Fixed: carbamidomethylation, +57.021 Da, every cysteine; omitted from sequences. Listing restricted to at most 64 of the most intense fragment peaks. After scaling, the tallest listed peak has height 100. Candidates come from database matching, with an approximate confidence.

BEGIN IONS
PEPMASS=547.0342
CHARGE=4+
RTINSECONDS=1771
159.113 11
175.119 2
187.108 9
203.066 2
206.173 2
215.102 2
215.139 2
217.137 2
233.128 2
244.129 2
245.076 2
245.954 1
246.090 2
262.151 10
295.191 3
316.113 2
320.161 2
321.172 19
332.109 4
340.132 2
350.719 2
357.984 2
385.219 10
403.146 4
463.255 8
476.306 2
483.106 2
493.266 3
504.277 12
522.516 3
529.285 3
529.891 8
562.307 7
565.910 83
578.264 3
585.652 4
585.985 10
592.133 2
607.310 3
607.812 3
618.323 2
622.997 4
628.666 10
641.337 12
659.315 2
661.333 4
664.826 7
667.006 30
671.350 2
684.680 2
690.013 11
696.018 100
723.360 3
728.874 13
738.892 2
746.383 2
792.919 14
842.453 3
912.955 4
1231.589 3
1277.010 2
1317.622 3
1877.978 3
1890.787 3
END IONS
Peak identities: y1 +R = 175.119, y2 +S = 262.151, y4 +LE = 504.277, y5 +H = 641.337, y5²⁺ = 321.172, y6²⁺ +K = 385.219, y10²⁺ = 607.310, y11²⁺ +D = 664.826, y12²⁺ +K = 728.874, y13²⁺ +K = 792.919, y14²⁺ +V = 842.453, y15³⁺ +A = 585.652, y16³⁺ +E = 628.666, y17³⁺ +D = 667.006, y18³⁺ +S = 696.018, b2 +VS = 187.108, y4-NH3²⁺ = 244.129, a2 = 159.113, int. SD = 203.066, int. DE = 245.076, int. DEA = 316.113, int. SDE = 332.109, int. SDEA = 403.146, y10²⁺ M+1 = 607.812
Possible identities:
  VSDEAVKKDSELDKHLESR (confidence 0.99)
Modified residues: none | Molecular formula: C91H153N27O35 | Monoisotopic mass: 2184.1022 Da | Precursor mass error: +2.5 ppm | Explained intensity: 58%

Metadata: The sample analysed here came from Homo sapiens. The protease used was trypsin. Fragmented by HCD.